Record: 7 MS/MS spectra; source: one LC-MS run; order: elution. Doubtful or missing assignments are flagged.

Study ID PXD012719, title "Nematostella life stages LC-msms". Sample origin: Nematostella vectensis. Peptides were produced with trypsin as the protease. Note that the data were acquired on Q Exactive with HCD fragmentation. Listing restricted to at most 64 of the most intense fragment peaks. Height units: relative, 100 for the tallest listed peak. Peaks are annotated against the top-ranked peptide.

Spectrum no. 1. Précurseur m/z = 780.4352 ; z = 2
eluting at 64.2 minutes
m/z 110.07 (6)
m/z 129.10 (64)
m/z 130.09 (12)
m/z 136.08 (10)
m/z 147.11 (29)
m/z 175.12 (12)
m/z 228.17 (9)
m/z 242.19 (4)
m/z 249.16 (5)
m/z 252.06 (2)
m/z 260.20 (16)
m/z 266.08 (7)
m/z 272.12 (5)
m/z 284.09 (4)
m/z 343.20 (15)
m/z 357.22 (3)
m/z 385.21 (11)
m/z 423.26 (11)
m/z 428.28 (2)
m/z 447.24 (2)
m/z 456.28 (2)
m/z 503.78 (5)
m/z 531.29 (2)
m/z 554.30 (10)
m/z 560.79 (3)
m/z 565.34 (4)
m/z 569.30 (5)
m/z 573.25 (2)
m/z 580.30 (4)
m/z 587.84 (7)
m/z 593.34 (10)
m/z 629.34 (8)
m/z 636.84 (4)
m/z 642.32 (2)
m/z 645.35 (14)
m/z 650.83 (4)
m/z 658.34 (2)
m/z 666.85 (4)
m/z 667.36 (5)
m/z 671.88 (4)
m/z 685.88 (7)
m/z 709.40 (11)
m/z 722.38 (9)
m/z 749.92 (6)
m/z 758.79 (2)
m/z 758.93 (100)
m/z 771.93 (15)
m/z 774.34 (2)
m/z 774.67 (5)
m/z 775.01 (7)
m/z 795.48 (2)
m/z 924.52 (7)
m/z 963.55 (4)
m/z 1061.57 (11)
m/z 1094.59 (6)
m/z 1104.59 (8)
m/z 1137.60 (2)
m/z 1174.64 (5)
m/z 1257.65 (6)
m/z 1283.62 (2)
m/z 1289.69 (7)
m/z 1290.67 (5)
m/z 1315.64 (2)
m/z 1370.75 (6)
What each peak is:
110.07 Imm-H
129.10 y1-H2O
130.09 y1-NH3
136.08 Imm-Y
147.11 y1
242.19 y2-H2O
260.20 y2
423.26 y3
447.24 b7²⁺
503.78 b8²⁺
531.29 y8²⁺
554.30 y4
560.79 b9-NH3²⁺
569.30 b9²⁺
587.84 y9²⁺
636.84 y10-NH3²⁺
642.32 b10-NH3²⁺
645.35 y10²⁺
650.83 b10²⁺
709.40 y11²⁺
771.93 precursor-NH3²⁺
795.48 y6
924.52 y7
1061.57 y8
1137.60 b9
1283.62 b10-NH3
1289.69 y10
Rank 1: (+43.01)-VKDIHEKIMYIK
Match probability: 0.85
Close rivals: none of these (0.15)
PTMs: carbamylation on the N-terminus
Calculated monoisotopic mass: 1558.8541 Da
Measured neutral mass: 1558.856 Da

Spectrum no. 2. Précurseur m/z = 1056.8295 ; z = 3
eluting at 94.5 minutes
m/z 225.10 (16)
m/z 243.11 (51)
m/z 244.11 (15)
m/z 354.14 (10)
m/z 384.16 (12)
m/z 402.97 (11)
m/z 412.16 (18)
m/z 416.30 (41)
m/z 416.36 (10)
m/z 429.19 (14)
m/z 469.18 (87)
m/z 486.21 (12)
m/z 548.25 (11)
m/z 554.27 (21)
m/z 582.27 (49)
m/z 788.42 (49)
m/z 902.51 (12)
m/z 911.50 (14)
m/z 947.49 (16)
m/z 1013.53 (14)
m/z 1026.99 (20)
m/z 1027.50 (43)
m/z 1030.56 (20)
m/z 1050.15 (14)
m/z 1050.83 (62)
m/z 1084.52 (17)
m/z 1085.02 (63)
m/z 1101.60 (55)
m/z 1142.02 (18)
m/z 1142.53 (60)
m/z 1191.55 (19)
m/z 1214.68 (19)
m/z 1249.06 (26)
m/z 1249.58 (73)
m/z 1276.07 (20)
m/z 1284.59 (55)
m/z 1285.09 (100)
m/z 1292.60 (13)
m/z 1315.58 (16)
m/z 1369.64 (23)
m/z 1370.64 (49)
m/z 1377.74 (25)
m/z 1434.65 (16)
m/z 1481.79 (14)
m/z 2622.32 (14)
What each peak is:
225.10 b2-H2O
243.11 b2
244.11 internal WG
412.16 b3-NH3
416.30 y3
429.19 b3
469.18 b4-NH3
486.21 b4
582.27 b5-NH3
788.42 y7
1013.53 y9-NH3
1026.99 y18²⁺
1027.50 y18²⁺+i
1030.56 y9
1050.15 precursor-H2O³⁺
1084.52 y19²⁺
1085.02 y19²⁺+i
1101.60 y10
1142.02 y20²⁺
1191.55 y21²⁺
1214.68 y11
1249.06 y22²⁺
1276.07 y23-NH3²⁺
1284.59 y23²⁺
1285.09 y23²⁺+i
1369.64 y25²⁺
1377.74 y12
Rank 1: QNWGIADVDDC(+57.02)C(+57.02)NGALYLANKGEADIKR at M+2
Match probability: 0.99
PTMs: carbamidomethylation on C11 and carbamidomethylation on C12
Calculated monoisotopic mass: 3165.4608 Da
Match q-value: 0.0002
Measured neutral mass: 3167.467 Da (M+2 peak)

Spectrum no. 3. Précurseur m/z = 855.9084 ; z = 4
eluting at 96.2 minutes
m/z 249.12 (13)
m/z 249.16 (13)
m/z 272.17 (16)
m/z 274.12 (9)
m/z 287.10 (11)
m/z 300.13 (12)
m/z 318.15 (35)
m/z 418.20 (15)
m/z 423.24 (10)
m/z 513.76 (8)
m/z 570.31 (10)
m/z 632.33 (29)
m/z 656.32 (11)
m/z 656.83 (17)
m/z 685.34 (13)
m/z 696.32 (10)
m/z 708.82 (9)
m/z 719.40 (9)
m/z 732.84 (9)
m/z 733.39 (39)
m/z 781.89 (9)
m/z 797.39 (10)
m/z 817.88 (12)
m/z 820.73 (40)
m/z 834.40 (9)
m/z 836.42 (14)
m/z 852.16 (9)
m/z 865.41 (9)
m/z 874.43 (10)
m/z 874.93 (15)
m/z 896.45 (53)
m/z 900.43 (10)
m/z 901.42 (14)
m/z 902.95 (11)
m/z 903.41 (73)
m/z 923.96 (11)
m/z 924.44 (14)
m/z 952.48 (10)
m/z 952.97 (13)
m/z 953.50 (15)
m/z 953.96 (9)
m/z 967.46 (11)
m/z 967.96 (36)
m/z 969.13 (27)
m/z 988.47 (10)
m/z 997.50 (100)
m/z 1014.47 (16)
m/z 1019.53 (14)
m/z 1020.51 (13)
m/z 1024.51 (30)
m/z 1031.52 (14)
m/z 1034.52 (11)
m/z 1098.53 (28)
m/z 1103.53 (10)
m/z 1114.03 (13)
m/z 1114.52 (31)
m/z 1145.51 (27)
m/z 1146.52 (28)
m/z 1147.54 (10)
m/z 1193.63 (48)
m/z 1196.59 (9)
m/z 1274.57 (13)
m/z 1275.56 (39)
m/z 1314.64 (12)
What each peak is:
418.20 y3
513.76 b9-H2O²⁺
632.33 y5
733.39 y6
817.88 b14²⁺
865.41 b15-H2O²⁺
874.43 b15²⁺
896.45 y7
923.96 b16²⁺
952.48 b17²⁺
997.50 y8
1114.03 b19²⁺
1114.52 b19²⁺+i
1193.63 y10
Rank 1: TKHENSVFTVM(+15.99)ENTLVGYC(+57.02)PVTYTTLNER at M+1
Match probability: 0.35
Close rivals: TKHEN(+0.98)SVFTVM(+15.99)ENTLVGYC(+57.02)PVTYTTLNER (0.30); TKHENSVFTVM(+15.99)EN(+0.98)TLVGYC(+57.02)PVTYTTLNER (0.10); none of these (0.25)
Measured neutral mass: 3419.604 Da (M+1 peak)

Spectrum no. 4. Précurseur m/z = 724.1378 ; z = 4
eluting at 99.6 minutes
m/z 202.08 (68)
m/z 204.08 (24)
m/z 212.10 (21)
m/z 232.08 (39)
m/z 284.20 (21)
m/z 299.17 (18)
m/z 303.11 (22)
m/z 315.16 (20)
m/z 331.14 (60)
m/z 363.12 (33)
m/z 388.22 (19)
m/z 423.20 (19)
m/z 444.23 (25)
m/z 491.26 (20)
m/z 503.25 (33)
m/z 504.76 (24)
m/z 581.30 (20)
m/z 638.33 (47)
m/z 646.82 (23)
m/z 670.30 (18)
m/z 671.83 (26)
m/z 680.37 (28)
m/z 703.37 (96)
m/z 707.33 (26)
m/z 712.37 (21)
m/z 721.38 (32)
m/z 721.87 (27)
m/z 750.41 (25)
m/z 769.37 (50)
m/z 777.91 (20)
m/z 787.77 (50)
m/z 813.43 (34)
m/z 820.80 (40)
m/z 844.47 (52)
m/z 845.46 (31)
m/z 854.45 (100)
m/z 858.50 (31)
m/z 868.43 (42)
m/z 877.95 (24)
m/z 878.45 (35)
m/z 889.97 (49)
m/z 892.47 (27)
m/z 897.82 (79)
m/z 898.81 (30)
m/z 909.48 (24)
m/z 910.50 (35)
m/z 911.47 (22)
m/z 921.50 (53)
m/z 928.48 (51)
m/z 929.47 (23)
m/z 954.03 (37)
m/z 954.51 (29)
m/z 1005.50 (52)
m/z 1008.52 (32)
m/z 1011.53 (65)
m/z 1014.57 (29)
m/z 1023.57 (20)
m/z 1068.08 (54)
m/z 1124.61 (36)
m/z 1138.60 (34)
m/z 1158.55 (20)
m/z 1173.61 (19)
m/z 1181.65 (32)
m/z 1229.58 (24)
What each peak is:
284.20 internal AVL
303.11 internal AC(+57.02)A
315.16 internal DKA
331.14 internal C(+57.02)AV
363.12 b3
444.23 internal C(+57.02)AVL
787.77 y20³⁺
820.80 y21³⁺
844.47 y22³⁺
854.45 y14²⁺
889.97 y15²⁺
897.82 y23³⁺
921.50 y24³⁺
954.03 y16²⁺
1011.53 y17²⁺
1014.57 y9-NH3
1068.08 y18²⁺
1124.61 y19²⁺
Rank 1: MAC(+57.02)AVLLLDKAPTFHH(+57.02)MQVLVNTVK
Match probability: 0.15
Close rivals: MAC(+57.02)AVLLLDKAPTFH(+57.02)HMQVLVNTVK (0.15); MAC(+57.02)AVLLLDKAPTFHHM(+57.02)QVLVNTVK (0.05); none of these (0.65)
Measured neutral mass: 2892.522 Da

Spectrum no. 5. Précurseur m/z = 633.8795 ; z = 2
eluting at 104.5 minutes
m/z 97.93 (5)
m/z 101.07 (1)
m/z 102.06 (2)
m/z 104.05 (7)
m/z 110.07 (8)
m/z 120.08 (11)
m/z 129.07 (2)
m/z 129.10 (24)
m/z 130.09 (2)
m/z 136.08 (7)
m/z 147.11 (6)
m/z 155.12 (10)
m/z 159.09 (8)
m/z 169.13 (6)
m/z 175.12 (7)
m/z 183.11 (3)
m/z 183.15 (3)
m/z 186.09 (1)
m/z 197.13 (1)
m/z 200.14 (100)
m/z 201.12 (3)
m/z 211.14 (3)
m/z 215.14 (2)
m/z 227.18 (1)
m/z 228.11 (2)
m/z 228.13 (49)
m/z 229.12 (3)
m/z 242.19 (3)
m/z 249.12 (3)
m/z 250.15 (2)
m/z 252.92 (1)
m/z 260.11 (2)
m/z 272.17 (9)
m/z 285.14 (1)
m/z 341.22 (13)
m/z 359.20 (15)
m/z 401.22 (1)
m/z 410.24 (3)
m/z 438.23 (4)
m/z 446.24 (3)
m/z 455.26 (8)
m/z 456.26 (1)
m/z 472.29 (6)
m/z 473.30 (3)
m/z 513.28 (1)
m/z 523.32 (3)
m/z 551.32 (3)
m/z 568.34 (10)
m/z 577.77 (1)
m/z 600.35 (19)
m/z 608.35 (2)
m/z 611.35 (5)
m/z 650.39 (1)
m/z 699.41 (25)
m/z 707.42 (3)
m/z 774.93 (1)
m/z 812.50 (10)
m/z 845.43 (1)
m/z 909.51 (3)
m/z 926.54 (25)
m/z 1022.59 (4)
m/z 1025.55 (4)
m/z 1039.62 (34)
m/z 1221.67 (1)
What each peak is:
101.07 Imm-Q
175.12 y1
183.11 internal IS-H2O
200.14 a2
201.12 internal IS
227.18 internal IL
228.13 b2
272.17 y2
341.22 b3
359.20 y3
438.23 b4-NH3
455.26 b4
472.29 y4
551.32 b5-NH3
568.34 b5
600.35 y5
650.39 b6-NH3
699.41 y6
812.50 y7
909.51 y8-NH3
926.54 y8
1022.59 y9-NH3
1039.62 y9
Rank 1: (+57.02)-GILNLVQISPR
Match probability: 0.60
Close rivals: none of these (0.40)
Measured neutral mass: 1265.744 Da

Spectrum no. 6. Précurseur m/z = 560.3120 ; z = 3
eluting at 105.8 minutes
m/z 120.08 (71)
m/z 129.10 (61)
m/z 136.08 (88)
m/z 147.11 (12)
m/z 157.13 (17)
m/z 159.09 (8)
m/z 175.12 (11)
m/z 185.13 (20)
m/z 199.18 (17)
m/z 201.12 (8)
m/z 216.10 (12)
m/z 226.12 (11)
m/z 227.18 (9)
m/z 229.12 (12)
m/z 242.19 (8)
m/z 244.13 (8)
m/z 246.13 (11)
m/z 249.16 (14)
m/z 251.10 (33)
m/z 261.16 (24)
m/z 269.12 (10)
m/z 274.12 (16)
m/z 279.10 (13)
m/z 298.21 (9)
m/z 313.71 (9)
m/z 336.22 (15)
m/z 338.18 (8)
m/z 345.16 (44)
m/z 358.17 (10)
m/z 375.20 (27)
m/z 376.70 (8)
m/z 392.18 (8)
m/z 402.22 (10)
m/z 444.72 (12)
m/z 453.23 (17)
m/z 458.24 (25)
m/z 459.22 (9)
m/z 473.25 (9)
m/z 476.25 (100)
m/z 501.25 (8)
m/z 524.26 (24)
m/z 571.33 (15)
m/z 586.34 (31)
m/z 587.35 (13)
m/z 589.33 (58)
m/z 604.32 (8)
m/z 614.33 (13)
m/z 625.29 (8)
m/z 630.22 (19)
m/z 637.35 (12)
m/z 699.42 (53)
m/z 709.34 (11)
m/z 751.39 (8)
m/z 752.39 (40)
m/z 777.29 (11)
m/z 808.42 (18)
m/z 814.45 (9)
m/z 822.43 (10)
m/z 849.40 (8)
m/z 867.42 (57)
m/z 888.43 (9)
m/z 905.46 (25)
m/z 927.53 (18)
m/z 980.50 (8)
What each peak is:
129.10 y1-H2O
136.08 Imm-Y
147.11 y1
157.13 internal LA-CO
185.13 internal LA
199.18 internal LL-CO
201.12 internal LD-CO
216.10 internal TN
227.18 internal LL
229.12 internal LD
242.19 b2
244.13 y2-NH3
246.13 internal C(+57.02)L-CO
251.10 internal DY-CO
261.16 y2
274.12 internal C(+57.02)L
279.10 internal DY
298.21 internal LAL
345.16 internal C(+57.02)LA
358.17 y3-NH3
375.20 y3
376.70 y6²⁺
392.18 internal LDY
402.22 b3
458.24 internal C(+57.02)LAL
459.22 y4-NH3
476.25 y4
586.34 b5
589.33 y5
699.42 b6
752.39 y6
849.40 y7-H2O
867.42 y7
927.53 b8
980.50 y8
Rank 1: VK(+14.02)C(+57.02)LALLDYLTNNK
Match probability: 0.90
PTMs: methylation on K2 and carbamidomethylation on C3
Calculated monoisotopic mass: 1677.9124 Da
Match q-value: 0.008
Measured neutral mass: 1677.914 Da

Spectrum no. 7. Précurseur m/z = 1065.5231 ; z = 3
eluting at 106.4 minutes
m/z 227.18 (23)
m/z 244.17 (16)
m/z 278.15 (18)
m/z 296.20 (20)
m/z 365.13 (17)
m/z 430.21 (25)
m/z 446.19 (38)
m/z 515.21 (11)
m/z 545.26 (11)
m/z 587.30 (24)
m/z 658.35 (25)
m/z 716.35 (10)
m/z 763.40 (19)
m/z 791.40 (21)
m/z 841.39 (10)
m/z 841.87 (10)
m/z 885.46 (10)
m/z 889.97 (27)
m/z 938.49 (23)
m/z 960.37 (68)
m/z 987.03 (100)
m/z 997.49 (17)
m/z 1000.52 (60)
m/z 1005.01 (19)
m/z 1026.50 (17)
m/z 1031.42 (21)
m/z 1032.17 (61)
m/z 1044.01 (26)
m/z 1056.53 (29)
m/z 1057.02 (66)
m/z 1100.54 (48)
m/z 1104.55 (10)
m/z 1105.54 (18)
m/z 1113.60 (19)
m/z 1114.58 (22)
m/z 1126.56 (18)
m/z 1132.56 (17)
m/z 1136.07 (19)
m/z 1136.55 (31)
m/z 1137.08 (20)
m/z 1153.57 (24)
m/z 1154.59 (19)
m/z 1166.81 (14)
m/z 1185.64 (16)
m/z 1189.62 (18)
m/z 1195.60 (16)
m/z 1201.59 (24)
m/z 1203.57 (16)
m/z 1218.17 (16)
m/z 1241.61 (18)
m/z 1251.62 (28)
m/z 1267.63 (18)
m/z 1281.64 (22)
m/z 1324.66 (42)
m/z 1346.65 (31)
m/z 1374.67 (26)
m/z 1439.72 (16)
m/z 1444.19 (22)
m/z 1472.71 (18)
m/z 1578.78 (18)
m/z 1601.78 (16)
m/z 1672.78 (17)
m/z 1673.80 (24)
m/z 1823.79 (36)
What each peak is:
278.15 y2
446.19 b4
545.26 b5
763.40 a7
791.40 b7
1136.55 y10-NH3
1153.57 y10
1203.57 b21²⁺
1281.64 y11
1439.72 y25²⁺
1578.78 y14
Rank 1: TSQEVFVM(+15.99)APHSK(+43.01)DPSIQGFC(+57.02)GIVEIMK
Match probability: 0.35
Close rivals: none of these (0.65)
Measured neutral mass: 3193.547 Da